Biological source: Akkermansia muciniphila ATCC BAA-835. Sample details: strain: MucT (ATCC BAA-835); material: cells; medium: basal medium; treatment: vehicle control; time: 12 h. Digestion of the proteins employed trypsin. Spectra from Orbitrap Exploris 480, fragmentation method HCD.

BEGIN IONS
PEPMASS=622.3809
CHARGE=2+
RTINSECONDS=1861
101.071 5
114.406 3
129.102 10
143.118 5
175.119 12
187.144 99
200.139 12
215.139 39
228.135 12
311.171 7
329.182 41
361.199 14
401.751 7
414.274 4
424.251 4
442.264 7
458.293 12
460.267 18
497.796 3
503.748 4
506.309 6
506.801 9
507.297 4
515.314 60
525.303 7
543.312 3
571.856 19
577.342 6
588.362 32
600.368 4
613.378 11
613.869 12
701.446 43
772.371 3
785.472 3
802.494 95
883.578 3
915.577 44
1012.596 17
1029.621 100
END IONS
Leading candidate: TLNLTLKVWR [high, 99%]
Modified residues: none
Precursor error: +1.9 ppm
Intensity explained: 94%
Protein match: 4Fe-4S ferredoxin iron-sulfur binding domain protein (Amuc_0984, B2UQS8)
Organism: Akkermansia muciniphila
Observed mass: 1242.747 Da
Matched peaks:
y1 175.12
a2 187.14
internal LN-CO 200.14
b2 215.14
internal LN 228.14
b3-H2O 311.17
b3 329.18
y2 361.20
y6++ 401.75
a4 414.27
b4-H2O 424.25
b4 442.26
y7++ 458.29
y3 460.27
y8-H2O++ 506.31
y8-NH3++ 506.80
y8++ 515.31
b5-H2O 525.30
b5 543.31
y9++ 571.86
y4 588.36
precursor-H2O++ 613.38
precursor-NH3++ 613.87
y5 701.45
y6-NH3 785.47
y6 802.49
y7 915.58
y8-NH3 1012.60
y8 1029.62